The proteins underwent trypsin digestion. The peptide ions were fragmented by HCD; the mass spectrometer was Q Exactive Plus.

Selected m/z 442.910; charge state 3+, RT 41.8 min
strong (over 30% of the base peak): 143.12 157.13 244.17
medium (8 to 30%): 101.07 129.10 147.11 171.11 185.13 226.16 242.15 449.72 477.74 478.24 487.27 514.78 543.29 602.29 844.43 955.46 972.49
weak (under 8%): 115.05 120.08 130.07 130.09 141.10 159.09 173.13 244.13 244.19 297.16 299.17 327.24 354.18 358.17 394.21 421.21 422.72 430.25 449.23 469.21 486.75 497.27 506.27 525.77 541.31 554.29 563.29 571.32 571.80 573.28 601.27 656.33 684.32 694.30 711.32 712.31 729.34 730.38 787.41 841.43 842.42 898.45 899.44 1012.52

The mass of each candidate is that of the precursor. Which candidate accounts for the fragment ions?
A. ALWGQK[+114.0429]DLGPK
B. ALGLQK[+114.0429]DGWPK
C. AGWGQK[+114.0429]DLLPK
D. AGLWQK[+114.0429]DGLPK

Answer: B
Matched b and y ions stand at 4 for A, 13 for B, 2 for C and 4 for D.

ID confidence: 0.99
Fragment ions: 147.11 [y(1)] | 244.17 [y(2)] | 430.25 [y(3)] | 487.27 [y(4)] | 602.29 [y(5)] | 844.43 [y(6)] | 422.72 [y(6)²⁺] | 972.49 [y(7)] | 486.75 [y(7)²⁺] | 543.29 [y(8)²⁺] | 571.80 [y(9)²⁺] | 185.13 [b(2)] | 242.15 [b(3)] | 129.10 [y(1)-H2O] | 130.09 [y(1)-NH3] | 226.16 [y(2)-H2O] | 955.46 [y(7)-NH3] | 477.74 [y(7)-H2O²⁺] | 478.24 [y(7)-NH3²⁺] | 563.29 [y(9)-NH3²⁺] | 157.13 [a(2)] | 143.12 [int(LG-CO)] | 171.11 [int(LG)] | 299.17 [int(GLQ)] | 358.17 [int(K[+114.0429]D)] | 601.27 [int(K[+114.0429]DGW)] | 101.07 [imm. Q] | 159.09 [imm. W]